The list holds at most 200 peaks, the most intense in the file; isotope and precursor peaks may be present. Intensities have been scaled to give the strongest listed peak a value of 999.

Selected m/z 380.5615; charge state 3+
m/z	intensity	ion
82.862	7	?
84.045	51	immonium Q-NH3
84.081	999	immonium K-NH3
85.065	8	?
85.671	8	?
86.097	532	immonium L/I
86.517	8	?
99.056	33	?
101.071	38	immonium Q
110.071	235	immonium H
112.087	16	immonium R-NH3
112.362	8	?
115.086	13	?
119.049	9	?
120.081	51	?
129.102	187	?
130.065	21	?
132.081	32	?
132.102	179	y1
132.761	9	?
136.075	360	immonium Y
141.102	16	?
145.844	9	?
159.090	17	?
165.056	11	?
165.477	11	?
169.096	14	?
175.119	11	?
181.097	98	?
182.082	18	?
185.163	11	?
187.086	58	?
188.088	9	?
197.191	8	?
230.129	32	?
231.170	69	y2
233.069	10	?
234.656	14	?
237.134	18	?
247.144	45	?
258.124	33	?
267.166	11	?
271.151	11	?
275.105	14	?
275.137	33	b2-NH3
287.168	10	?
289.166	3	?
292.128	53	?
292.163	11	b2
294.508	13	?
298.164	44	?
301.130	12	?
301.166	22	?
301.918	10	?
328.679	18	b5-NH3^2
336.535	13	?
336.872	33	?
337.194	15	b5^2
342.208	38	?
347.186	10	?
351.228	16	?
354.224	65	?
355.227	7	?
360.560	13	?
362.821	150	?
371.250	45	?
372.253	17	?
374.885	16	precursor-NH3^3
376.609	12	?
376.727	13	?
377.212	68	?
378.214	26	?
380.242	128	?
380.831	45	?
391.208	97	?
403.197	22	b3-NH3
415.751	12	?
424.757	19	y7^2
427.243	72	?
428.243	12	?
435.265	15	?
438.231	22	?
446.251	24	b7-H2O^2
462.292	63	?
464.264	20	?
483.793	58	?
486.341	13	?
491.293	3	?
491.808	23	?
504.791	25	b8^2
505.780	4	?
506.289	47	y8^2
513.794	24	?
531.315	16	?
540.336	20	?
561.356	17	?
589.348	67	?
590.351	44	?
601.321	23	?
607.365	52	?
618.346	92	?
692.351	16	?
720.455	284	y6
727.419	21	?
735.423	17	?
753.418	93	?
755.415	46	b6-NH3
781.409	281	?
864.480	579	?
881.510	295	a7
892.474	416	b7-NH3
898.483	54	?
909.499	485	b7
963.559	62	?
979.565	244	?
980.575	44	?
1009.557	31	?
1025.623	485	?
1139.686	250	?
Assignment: KYQPRVHVI - very strong, 99%
Calculated monoisotopic mass: 1138.6611 Da; Explained intensity: 47%; Backbone bonds with an ion: 6 of 8; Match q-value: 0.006; Observed mass: 1138.663 Da; Stretches of unproven order: P4-R5, V6-H7

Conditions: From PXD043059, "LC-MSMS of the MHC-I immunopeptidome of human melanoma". In terms of species, the sample is from Homo sapiens. Sample conditions: extract: MHC class I immunoprecipitated peptides. The analysis was done without digesting the sample with a protease. MS used: orbitrap.